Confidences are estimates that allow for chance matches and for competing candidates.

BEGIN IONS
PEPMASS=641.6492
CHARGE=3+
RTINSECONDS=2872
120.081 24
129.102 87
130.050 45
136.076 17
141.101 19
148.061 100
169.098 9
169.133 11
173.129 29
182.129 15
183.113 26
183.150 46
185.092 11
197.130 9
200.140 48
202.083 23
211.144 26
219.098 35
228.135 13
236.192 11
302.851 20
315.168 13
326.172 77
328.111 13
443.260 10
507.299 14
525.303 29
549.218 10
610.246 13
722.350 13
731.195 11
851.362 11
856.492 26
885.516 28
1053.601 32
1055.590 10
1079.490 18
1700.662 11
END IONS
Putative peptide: KAPLDPLTSAHDELDTAE
Reliability: possible
Competing matches: none
Precursor neutral mass: 1921.926 Da
Marked peaks:
130.050  y1-H2O
148.061  y1
182.129  b2-H2O
183.113  b2-NH3
197.130  b4-NH3++
200.140  b2
219.098  y2
326.172  int. PLD
507.299  b5-H2O
525.303  b5

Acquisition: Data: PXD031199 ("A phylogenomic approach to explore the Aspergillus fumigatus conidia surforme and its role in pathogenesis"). Conditions of this sample: material: conidial surface peptides (trypsin shaving); medium: potato dextrose agar. Proteins were subjected to digestion with trypsin. Acquired on Q Exactive HF.